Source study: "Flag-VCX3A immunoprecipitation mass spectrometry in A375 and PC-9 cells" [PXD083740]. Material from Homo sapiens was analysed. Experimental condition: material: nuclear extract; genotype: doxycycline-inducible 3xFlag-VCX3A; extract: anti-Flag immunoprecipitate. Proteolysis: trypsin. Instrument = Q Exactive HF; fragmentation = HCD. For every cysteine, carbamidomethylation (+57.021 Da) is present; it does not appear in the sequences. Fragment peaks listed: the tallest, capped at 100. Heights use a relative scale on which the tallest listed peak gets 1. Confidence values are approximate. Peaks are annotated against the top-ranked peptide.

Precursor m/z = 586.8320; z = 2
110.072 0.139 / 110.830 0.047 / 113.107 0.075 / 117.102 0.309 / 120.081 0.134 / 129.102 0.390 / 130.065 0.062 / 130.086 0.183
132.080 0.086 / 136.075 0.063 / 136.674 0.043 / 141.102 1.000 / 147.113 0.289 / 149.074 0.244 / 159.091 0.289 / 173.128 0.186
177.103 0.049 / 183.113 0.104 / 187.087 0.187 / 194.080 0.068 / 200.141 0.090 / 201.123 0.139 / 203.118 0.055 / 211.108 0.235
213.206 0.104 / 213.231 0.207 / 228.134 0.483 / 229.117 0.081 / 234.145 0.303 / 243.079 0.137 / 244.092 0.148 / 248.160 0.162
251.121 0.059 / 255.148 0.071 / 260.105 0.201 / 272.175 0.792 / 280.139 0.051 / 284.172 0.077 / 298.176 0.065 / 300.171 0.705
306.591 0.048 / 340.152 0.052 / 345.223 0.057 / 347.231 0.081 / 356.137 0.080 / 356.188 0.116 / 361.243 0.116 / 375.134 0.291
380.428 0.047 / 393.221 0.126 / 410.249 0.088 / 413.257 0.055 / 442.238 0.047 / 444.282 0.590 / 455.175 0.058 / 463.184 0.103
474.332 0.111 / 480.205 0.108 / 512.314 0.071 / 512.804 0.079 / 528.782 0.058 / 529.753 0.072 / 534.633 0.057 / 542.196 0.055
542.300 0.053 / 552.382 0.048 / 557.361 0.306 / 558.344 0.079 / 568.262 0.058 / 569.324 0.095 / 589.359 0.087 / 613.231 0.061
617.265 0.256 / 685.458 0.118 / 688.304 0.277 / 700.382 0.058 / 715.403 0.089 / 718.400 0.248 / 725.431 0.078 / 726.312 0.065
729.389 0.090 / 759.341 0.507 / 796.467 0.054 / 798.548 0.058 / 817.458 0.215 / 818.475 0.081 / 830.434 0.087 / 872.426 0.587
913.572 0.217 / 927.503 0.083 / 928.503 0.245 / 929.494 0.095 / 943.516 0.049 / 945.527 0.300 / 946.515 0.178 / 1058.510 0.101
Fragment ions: 129.102 (y1-H2O), 130.086 (y1-NH3), 147.113 (y1), 200.141 (a2), 211.108 (b2-NH3), 228.134 (b2), 248.160 (y2), 356.188 (b3), 361.243 (y3), 474.332 (y4), 528.782 (y9-NH3++), 589.359 (y5), 700.382 (y6-H2O), 718.400 (y6), 817.458 (y7), 927.503 (y8-H2O), 928.503 (y8-NH3), 945.527 (y8)
Peptide call: VQQVEDLLTK
P(correct): 0.99
Theoretical neutral mass: 1171.6449 Da; Intensity explained: 22%; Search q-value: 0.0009; From protein: CDK5 regulatory subunit-associated protein 2 (CDK5RAP2, Q96SN8); Protein positions: 153-162; Observed mass: 1171.649 Da